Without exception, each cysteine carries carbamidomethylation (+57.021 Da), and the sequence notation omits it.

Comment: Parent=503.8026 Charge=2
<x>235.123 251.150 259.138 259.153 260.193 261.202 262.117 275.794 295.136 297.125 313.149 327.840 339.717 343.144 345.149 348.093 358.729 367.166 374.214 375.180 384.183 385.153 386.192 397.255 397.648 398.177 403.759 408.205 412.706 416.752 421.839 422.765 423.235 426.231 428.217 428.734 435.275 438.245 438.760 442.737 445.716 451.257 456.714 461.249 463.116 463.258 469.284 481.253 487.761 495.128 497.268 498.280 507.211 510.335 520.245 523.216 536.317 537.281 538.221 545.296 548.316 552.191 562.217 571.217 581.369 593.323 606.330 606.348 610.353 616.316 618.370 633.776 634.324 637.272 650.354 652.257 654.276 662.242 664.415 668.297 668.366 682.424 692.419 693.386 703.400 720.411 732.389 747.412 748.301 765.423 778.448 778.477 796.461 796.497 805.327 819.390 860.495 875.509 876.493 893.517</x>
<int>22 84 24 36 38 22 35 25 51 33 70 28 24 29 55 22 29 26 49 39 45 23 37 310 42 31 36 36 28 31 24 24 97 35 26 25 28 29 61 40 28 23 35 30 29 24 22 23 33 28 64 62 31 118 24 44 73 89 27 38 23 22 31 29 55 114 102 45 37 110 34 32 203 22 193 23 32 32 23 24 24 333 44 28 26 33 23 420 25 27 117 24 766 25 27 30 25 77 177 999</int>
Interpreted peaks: 260.193 y2; 397.255 y3; 510.335 y4; 581.369 y5; 682.424 y6; 796.461 y7; 893.517 y8; 426.231 b4; 497.268 b5; 610.353 b6; 747.412 b7; 374.214 b7++; 860.495 b8; 664.415 y6-H2O; 778.448 y7-H2O; 875.509 y8-H2O; 876.493 y8-NH3; 593.323 b6-NH3; 251.150 internal-LH; 295.136 internal-PNT-H2O; 313.149 internal-PNT; 384.183 internal-PNTA; 423.235 internal-TALH; 634.324 internal-PNTALH
Match: LPNTALHLK
Match confidence: 99%
Modifications: none
Elemental formula: C46H79N13O12
Calculated monoisotopic mass: 1005.5971 Da
Explained intensity: 61%
Backbone bonds with an ion: 8 of 8
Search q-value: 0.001
From protein: Major vault protein (MVP, Q3SYU9)
Residues: 116-124
Taxon: Bos taurus
Measured neutral mass: 1005.591 Da
Order not fixed by the main ion series: none

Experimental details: This sample is of Bos taurus origin. Digest: trypsin. Run on timsTOF Pro.